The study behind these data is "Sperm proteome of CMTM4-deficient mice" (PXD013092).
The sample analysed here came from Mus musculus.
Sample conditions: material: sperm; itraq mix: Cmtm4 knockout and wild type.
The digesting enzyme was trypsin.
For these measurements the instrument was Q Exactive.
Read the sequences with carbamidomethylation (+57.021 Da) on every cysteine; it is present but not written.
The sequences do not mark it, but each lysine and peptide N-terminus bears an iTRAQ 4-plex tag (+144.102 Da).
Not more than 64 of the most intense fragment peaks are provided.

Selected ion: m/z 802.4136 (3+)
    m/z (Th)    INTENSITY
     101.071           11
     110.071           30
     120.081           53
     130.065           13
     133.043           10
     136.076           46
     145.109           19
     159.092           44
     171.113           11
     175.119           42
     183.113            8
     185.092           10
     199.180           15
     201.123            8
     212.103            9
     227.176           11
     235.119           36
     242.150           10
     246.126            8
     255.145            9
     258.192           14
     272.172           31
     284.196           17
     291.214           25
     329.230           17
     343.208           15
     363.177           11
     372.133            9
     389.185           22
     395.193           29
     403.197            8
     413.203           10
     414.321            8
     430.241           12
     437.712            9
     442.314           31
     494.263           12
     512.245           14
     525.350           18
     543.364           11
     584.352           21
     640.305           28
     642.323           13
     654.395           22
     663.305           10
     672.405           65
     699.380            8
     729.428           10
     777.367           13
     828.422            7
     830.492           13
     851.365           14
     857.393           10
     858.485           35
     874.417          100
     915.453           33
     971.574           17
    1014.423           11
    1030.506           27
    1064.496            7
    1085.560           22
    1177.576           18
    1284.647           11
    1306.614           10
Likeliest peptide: LALTEWLQEFGVPHQYSSR [99%]
Modified residues: only the fixed ones; Cleavages seen: 15 of 18; Observed mass: 2404.219 Da; Order not shown by the fragments: G11-V12, Y16-S18
Fragment ions: 101.071: Q immonium | 110.071: H immonium | 120.081: F immonium | 136.076: Y immonium | 145.109: cleaved tag | 159.092: W immonium | 175.119: y1 | 235.119: internal-PH | 242.150: internal-LQ | 258.192: b1 | 329.230: b2 | 363.177: internal-PHQ | 389.185: y6²⁺ | 414.321: a3 | 437.712: y7²⁺ | 442.314: b3 | 512.245: y4 | 525.350: b4-H2O | 543.364: b4 | 640.305: y5 | 654.395: b5-H2O | 672.405: b5 | 777.367: y6 | 830.492: a6 | 857.393: y7-NH3 | 858.485: b6 | 874.417: y7 | 971.574: b7 | 1030.506: y9 | 1177.576: y10 | 1306.614: y11